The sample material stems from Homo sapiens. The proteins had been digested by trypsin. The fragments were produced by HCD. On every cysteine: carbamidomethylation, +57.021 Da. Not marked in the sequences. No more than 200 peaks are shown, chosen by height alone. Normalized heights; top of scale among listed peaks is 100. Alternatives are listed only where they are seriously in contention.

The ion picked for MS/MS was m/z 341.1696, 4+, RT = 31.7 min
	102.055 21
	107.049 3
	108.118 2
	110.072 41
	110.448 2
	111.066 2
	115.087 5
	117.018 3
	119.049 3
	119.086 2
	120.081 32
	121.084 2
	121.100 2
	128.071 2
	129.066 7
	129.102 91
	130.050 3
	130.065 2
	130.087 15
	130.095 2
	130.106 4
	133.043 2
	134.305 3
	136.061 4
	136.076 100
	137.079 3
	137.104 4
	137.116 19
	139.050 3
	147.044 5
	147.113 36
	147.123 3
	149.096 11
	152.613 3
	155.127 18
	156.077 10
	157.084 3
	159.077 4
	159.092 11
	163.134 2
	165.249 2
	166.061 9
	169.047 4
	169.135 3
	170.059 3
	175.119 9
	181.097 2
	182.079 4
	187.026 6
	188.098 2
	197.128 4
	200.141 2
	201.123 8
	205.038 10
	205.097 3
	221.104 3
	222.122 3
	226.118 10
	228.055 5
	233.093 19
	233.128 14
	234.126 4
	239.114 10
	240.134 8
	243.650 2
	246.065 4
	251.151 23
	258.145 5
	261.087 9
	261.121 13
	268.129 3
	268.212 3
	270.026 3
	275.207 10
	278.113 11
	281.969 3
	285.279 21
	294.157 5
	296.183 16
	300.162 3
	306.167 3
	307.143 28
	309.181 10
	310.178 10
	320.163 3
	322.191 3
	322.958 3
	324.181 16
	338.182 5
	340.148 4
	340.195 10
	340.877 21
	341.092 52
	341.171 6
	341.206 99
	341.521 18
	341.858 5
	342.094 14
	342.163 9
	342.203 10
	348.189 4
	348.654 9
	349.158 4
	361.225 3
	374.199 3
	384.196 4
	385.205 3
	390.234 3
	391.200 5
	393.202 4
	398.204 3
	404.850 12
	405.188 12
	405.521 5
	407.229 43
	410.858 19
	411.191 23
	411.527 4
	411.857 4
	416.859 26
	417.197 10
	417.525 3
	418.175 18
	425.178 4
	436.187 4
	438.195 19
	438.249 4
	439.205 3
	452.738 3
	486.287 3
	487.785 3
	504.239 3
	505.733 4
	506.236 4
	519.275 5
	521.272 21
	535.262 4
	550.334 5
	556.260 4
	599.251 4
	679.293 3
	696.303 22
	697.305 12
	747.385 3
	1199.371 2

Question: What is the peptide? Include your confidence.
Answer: IHTGEKPYECK
Conf.: highly likely, 85%
Alternatives: LHTGEKPYECK, less likely, 15%
I/L variants: identical fragment masses.

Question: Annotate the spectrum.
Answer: y1 +K = 147.113, y2 +C = 307.143, y3 +E = 436.187, y4 +Y = 599.251, y5 +P = 696.303, y5++ = 348.654, y8++ +GEK = 505.733, y9++ +T = 556.260, y10+++ +H = 416.859, b2 +IH = 251.151, y1-H2O = 129.102, y1-NH3 = 130.087, y3-H2O = 418.175, precursor++++ = 341.171, internal HTGE = 425.178, imm(E) = 102.055, imm(H) = 110.072, imm(C(cam)) = 133.043, imm(Y) = 136.076, imm(Y) 13C = 137.079, y5++ 13C = 349.158, y10+++ 13C = 417.197, y8++ 13C = 506.236, y5 13C = 697.305

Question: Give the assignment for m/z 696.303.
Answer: The peak at m/z 696.303 is assigned to y5, which represents the last 5 residues (PYECK), charge 1+.

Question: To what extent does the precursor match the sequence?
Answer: Theoretical m/z 341.1684; mass error +3.5 ppm.

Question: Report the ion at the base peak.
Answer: At m/z 136.076 the ion is imm(Y), which denotes the immonium ion of tyrosine.

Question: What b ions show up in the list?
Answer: b2.